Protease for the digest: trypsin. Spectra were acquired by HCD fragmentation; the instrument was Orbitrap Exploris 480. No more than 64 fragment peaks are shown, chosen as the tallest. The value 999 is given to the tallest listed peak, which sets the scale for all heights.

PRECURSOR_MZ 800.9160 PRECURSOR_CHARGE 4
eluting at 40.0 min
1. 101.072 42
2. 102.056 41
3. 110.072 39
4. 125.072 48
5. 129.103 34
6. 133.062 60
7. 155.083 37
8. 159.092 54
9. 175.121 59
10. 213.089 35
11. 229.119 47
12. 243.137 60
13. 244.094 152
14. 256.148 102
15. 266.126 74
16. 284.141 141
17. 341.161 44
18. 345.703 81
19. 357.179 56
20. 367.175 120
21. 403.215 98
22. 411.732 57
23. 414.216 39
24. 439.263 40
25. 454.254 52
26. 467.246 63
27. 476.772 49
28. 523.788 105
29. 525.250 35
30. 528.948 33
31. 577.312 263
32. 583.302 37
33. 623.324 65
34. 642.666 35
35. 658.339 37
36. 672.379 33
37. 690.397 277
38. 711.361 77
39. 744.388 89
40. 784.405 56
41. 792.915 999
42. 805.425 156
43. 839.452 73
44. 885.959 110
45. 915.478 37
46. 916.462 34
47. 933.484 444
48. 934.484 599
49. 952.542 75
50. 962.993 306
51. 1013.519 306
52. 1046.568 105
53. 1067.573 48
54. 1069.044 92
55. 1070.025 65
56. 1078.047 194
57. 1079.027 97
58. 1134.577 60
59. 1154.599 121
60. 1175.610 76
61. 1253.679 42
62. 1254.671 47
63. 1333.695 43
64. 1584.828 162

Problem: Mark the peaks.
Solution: [(175.121, "y1 +R"), (454.254, "y4 +AAH"), (583.302, "y5 +E"), (711.361, "y6 +Q"), (839.452, "y7 +K"), (952.542, "y8 +I"), (476.772, "y8 2+"), (1067.573, "y9 +D"), (1154.599, "y10 +S"), (1253.679, "y11 +V"), (744.388, "y13 2+ +SF"), (1584.828, "y14 +P"), (792.915, "y14 2+"), (528.948, "y14 3+"), (885.959, "y15 2+ +W"), (934.484, "y16 2+ +P"), (623.324, "y16 3+"), (962.993, "y17 2+ +G"), (1013.519, "y18 2+ +T"), (1078.047, "y19 2+ +E"), (1134.577, "y20 2+ +L"), (266.126, "b2 +HQ"), (367.175, "b3 +T"), (577.312, "b5 +PL"), (690.397, "b6 +L"), (345.703, "b6 2+"), (805.425, "b7 +D"), (403.215, "b7 2+"), (933.484, "b8 +Q"), (467.246, "b8 2+"), (1046.568, "b9 +L"), (523.788, "b9 2+"), (1175.610, "b10 +E"), (1333.695, "b12 +TG"), (916.462, "b24 3+"), (784.405, "y14-NH3 2+"), (1069.044, "y19-H2O 2+"), (672.379, "b6-H2O"), (915.478, "b8-H2O"), (658.339, "b12-H2O 2+"), (155.083, "int(GP)"), (229.119, "int(LD)"), (243.137, "int(LE)"), (244.094, "int(DQ)"), (256.148, "int(PW-CO)"), (284.141, "int(PW)"), (341.161, "int(GPW)"), (357.179, "int(LDQ)"), (101.072, "immonium Q"), (102.056, "immonium E"), (110.072, "immonium H"), (159.092, "immonium W")]

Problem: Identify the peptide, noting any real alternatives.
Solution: HQTPLLDQLETGPWPSFVSDIKQEAAHR
ID confidence: 0.99
Also possible: none found

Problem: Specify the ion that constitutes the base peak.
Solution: At m/z 792.915: y14 2+, corresponding to the last 14 residues (PSFVSDIKQEAAHR), charge 2+.

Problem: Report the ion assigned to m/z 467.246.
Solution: m/z 467.246 = b8 2+; the first 8 residues (HQTPLLDQ), charge 2+.

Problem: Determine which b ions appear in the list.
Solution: b2, b3, b5, b6, b7, b8, b9, b10, b12 and b24.